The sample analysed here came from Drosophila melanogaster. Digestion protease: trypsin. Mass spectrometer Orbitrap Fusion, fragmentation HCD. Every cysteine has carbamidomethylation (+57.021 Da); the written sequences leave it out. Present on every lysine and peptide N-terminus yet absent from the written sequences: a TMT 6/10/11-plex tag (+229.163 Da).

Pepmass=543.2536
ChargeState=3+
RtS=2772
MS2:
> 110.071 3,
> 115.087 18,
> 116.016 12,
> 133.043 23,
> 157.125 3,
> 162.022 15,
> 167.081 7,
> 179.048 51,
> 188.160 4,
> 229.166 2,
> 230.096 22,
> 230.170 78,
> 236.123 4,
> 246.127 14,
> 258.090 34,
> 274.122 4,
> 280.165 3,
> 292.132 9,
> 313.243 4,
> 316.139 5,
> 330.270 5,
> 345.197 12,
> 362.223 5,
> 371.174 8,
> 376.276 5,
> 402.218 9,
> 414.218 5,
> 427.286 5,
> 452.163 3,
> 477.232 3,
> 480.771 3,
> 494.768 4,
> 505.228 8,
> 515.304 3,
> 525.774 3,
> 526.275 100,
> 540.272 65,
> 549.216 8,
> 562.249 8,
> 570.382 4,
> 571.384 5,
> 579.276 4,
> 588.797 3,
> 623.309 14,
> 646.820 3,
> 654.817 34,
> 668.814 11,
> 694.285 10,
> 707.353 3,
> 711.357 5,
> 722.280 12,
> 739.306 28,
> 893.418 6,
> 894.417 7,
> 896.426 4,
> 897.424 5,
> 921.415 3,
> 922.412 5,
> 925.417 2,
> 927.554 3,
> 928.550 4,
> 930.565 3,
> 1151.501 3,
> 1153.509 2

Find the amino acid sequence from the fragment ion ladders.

A neutral mass of 1626.739 Da follows from the precursor at m/z 543.2536 with charge 3+.

y ladder (C-terminus first), start = water + proton (19.018):
y1 179.048: +160.030 = C(+57.02)
y2 292.132: +113.084 = L/I
y3 452.163: +160.031 = C(+57.02)
y4 549.216: +97.053 = P
Subtract the last y ion from the whole peptide (MH+): 1078.53 = an unassigned stretch

b fragments, read from the N-terminus, starting with one proton (1.007):
b1 345.197: +344.190 = D with the terminal +229.16
b2 505.228: +160.031 = C(+57.02)
b3 562.249: +57.021 = G
b4 722.280: +160.031 = C(+57.02)

The complement of y 549.216 lies 357.26 from b 722.280: K(+229.16)

Peptide matched to the spectrum: DCGCKPCIC, computed mass 1626.739 Da. The ladders do not distinguish L from I.

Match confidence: 99%
Peak annotations: 133.043 -> imm C(cam), 179.048 -> y1, 230.170 -> cleaved tag, 274.122 -> y2-H2O, 292.132 -> y2, 345.197 -> b1, 371.174 -> int. PCI, 452.163 -> y3, 477.232 -> a2, 505.228 -> b2, 540.272 -> b5++, 549.216 -> y4, 562.249 -> b3, 588.797 -> b6++, 668.814 -> b7++, 694.285 -> a4, 722.280 -> b4